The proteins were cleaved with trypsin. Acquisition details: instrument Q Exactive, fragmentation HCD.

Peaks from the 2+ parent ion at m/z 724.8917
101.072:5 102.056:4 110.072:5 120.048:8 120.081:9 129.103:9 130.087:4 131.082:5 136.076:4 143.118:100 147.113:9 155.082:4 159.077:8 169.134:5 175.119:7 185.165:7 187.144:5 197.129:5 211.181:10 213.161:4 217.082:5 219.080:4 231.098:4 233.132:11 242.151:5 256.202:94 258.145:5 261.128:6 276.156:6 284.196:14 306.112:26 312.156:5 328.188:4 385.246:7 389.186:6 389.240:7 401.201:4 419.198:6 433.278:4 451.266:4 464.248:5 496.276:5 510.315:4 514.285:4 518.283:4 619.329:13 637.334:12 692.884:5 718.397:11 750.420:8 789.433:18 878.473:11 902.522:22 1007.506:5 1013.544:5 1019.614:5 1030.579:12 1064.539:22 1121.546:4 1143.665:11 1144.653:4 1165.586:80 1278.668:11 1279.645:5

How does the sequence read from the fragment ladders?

A neutral mass of 1447.769 Da follows from the precursor at m/z 724.8917 with charge 2+.

y series (read from the C-terminus; start 19.018, water plus a proton):
y1 147.113: +128.095 = K
y2 276.156: +129.043 = E
y3 389.240: +113.084 = L/I
y4 518.283: +129.043 = E
y5 619.329: +101.046 = T
y6 718.397: +99.068 = V
y7 789.433: +71.036 = A
y8 902.522: +113.089 = L/I
y9 1030.579: +128.057 = Q
y10 1143.665: +113.086 = L/I
Subtract the last y ion from the whole peptide (MH+): 305.11 = residues not identified by this step

b ions read from the N-terminal end; the starting point is a proton (1.007):
b2 159.077: +158.070 = a gap that fits A + S, or G + T (order open)
b3 306.112: +147.035 = M(+15.99)
b4 419.198: +113.086 = L/I

Result: (158.070 Da)M(+15.99)LQLAVTELEK, incomplete where a mass is shown. Any L could be I.

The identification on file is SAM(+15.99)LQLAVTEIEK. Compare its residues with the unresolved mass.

- SA: calculated 158.069, observed 158.070
Calculated mass 1447.759 Da; observed 1447.769 Da.

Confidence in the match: high
Peak annotations: imm(Q) (101.072) | imm(E) (102.056) | y1-H2O (129.103) | y1-NH3 (130.087) | a2 (131.082) | y1 (147.113) | b2 (159.077) | y2-H2O (258.145) | y2 (276.156) | internal LAV (284.196) | b3 (306.112) | internal LAVT (385.246) | internal M(+15.99)LQ (389.186) | y3 (389.240) | internal AVTE (401.201) | b4 (419.198) | y4 (518.283) | y5 (619.329) | y11-NH3²⁺ (637.334) | parent-CH4SO²⁺ (692.884) | y6 (718.397) | y7 (789.433) | y8 (902.522) | y9-NH3 (1013.544) | y9 (1030.579) | y10 (1143.665)